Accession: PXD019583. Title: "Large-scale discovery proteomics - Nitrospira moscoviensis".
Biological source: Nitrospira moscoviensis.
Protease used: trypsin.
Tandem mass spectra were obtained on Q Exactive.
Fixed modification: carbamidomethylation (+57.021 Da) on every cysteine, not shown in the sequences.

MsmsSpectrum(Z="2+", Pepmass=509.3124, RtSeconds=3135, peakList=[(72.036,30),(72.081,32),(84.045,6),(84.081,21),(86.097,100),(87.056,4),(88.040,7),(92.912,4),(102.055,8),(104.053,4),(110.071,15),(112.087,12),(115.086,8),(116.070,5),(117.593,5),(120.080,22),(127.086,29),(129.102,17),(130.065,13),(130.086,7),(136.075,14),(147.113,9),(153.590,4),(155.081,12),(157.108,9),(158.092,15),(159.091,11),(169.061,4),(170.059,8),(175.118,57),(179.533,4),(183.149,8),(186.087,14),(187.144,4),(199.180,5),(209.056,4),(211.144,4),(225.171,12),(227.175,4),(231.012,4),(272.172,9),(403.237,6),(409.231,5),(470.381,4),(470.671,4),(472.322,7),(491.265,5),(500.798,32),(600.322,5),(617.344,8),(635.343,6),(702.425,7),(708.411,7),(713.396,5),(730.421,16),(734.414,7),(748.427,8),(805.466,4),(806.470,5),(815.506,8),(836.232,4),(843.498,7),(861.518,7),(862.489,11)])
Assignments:
mz,ion
175.118,y(1)+
472.322,y(4)+
748.427,y(6)+
861.518,y(7)+
617.344,b(5)+
730.421,b(6)+
843.498,b(7)+
157.108,y(1)-H2O+
158.092,y(1)-NH3+
600.322,b(5)-NH3+
713.396,b(6)-NH3+
702.425,a(6)+
815.506,a(7)+
500.798,parent-NH3++
84.045,immonium E-H2O
86.097,immonium L/I
102.055,immonium E
112.087,immonium R-NH3
120.080,immonium F
First choice: RLFEALLR (99%)
Formula: C47H80N14O11; Monoisotopic mass: 1016.6131 Da; Mass error: -2.8 ppm; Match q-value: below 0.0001; Source protein: gamma-glutamyl-gamma-aminobutyrate hydrolase (NITMOv2_0185, A0A0K2G6R9)